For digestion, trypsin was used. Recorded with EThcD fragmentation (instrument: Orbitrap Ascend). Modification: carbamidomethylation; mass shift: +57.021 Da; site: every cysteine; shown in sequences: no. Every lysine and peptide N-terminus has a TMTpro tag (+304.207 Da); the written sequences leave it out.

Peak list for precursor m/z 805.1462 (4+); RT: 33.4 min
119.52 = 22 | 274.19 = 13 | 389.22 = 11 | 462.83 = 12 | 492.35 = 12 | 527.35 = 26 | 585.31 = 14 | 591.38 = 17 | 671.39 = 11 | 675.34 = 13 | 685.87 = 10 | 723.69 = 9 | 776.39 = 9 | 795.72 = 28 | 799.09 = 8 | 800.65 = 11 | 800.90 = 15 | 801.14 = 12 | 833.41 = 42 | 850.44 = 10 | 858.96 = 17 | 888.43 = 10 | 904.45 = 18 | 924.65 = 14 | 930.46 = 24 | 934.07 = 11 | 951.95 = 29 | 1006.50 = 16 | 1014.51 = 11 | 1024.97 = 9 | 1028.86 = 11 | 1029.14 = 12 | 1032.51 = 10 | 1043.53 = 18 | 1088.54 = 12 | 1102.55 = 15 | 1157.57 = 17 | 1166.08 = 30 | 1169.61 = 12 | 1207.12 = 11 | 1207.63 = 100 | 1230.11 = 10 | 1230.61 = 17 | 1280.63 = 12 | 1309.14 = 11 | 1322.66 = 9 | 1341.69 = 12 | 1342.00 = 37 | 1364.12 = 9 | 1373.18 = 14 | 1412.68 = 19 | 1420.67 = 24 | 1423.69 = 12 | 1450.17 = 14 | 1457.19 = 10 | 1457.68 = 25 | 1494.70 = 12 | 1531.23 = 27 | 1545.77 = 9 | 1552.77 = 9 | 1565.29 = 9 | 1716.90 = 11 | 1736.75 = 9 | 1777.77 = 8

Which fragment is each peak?
y2: 274.19
y3: 389.22
c3^2: 462.83
c2: 492.35
c4^2: 527.35
c5^2: 591.38
c6^2: 671.39
y6: 675.34
y7: 776.39
parent-H2O^4: 800.65
parent-NH3^4: 800.90
parent-NH3^4+i: 801.14
y8: 833.41
b10^2: 850.44
c10^2: 858.96
z9: 888.43
y9: 904.45
c3: 924.65
b11^2: 930.46
b13^2: 1014.51
y10: 1032.51
z11+H: 1088.54
b16^2: 1157.57
c16^2: 1166.08
c18^2: 1230.11
c18^2+i: 1230.61
c19^2: 1280.63
c20^2: 1309.14
z23^2: 1364.12
c21^2: 1373.18
z24^2: 1420.67
c22^2: 1423.69
c10: 1716.90
z18+H: 1777.77

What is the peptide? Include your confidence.
GLKEQCTGGCCPASAQAGTGQTDVR
Match probability: 99%

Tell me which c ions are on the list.
c2, c3, c4, c5, c6, c10, c16, c18, c19, c20, c21 and c22.

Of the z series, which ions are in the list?
z9, z23 and z24.

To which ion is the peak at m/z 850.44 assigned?
The ion at m/z 850.44 is b10^2, corresponding to the first 10 residues (GLKEQCTGGC), charge 2+.

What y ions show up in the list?
y2, y3, y6, y7, y8, y9 and y10.